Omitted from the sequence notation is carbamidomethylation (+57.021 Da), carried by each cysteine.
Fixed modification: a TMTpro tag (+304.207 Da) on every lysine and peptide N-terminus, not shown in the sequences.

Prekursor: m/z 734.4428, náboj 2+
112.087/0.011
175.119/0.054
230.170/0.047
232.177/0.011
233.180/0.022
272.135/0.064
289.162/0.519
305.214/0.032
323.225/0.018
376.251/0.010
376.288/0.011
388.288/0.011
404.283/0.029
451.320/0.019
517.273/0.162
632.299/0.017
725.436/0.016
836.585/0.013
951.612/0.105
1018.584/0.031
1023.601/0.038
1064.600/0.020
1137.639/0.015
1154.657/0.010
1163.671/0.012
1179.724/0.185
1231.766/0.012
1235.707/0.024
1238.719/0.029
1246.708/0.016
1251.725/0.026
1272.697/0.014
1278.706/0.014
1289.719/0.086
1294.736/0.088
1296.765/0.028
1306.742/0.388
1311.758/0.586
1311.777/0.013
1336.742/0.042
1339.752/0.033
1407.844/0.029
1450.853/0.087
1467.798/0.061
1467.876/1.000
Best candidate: VKDLDNR, 99%
Modified residues: only the fixed ones
Share of listed intensity explained: 55%
Cleavages seen: 5 of 6
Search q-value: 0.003
Organism: Python bivittatus
Order not shown by the fragments: L4-D5
Annotated peaks:
112.087/0.011 imm(R-NH3)
175.119/0.054 y1
230.170/0.047 n/a
232.177/0.011 n/a
233.180/0.022 n/a
272.135/0.064 y2-NH3
289.162/0.519 y2
305.214/0.032 tag ion
323.225/0.018 n/a
376.251/0.010 n/a
376.288/0.011 a1
388.288/0.011 n/a
404.283/0.029 b1
451.320/0.019 n/a
517.273/0.162 y4
632.299/0.017 y5
725.436/0.016 parent-H2O 2+
836.585/0.013 b2
951.612/0.105 b3
1018.584/0.031 n/a
1023.601/0.038 n/a
1064.600/0.020 y6
1137.639/0.015 n/a
1154.657/0.010 n/a
1163.671/0.012 n/a
1179.724/0.185 b5
1231.766/0.012 n/a
1235.707/0.024 n/a
1238.719/0.029 n/a
1246.708/0.016 n/a
1251.725/0.026 n/a
1272.697/0.014 n/a
1278.706/0.014 n/a
1289.719/0.086 n/a
1294.736/0.088 n/a
1296.765/0.028 n/a
1306.742/0.388 n/a
1311.758/0.586 n/a
1311.777/0.013 n/a
1336.742/0.042 n/a
1339.752/0.033 n/a
1407.844/0.029 n/a
1450.853/0.087 n/a
1467.798/0.061 n/a
1467.876/1.000 parent

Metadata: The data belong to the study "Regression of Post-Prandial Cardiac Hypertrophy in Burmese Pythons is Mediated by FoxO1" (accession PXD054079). Sample: Python bivittatus. Digestion protease: trypsin. Spectra were acquired on Q Exactive HF-X. Multiply charged fragments may be listed at their singly charged m/z, since the data were charge-deconvoluted.